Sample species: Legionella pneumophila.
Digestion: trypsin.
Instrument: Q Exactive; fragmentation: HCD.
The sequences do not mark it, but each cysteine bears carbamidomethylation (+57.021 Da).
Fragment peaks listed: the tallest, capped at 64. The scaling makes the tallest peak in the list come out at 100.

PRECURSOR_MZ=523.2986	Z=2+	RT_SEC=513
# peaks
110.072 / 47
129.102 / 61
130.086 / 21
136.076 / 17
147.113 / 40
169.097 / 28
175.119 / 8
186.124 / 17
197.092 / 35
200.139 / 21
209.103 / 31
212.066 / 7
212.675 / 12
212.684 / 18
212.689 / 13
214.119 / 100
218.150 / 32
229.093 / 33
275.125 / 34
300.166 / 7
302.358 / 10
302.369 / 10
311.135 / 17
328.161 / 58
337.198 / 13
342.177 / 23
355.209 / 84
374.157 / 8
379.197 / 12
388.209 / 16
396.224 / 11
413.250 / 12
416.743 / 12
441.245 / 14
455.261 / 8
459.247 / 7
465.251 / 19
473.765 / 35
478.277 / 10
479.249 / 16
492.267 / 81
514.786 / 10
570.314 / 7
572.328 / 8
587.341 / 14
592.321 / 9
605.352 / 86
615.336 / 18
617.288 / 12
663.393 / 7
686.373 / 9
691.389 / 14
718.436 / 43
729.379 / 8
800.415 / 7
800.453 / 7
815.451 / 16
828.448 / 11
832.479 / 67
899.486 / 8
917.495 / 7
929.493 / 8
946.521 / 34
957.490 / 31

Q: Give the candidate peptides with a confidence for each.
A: VNNLLHHAK, confident

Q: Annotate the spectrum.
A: y1 147.11, y2 218.15, y3 355.21, y4 492.27, y5 605.35, y6 718.44, y7 832.48, y7²⁺ 416.74, y8 946.52, y8²⁺ 473.77, b2 214.12, b3 328.16, b4 441.25, b6 691.39, b7 828.45, b8 899.49, y1-H2O 129.10, y1-NH3 130.09, y2-H2O 200.14, y3-H2O 337.20, y7-NH3 815.45, y8-NH3 929.49, y8-NH3²⁺ 465.25, b2-NH3 197.09, b3-NH3 311.14, a2 186.12, a3 300.17, a4 413.25, a6 663.39, a7 800.45, p-NH3²⁺ 514.79, internal-HA 209.10, internal-NN 229.09, internal-HH 275.13, internal-NNL 342.18, internal-LHH 388.21, internal-NNLL 455.26, internal-LHHA 459.25, internal-NLLH 478.28, H immonium 110.07

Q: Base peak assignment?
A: m/z 214.119 is b2: the first 2 residues (VN), charge 1+.

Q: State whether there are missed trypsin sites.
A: None present.

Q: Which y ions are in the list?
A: y1, y2, y3, y4, y5, y6, y7 and y8.

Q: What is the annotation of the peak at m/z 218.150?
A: mz=218.150; ion=y2; description=the last 2 residues (AK), charge 1+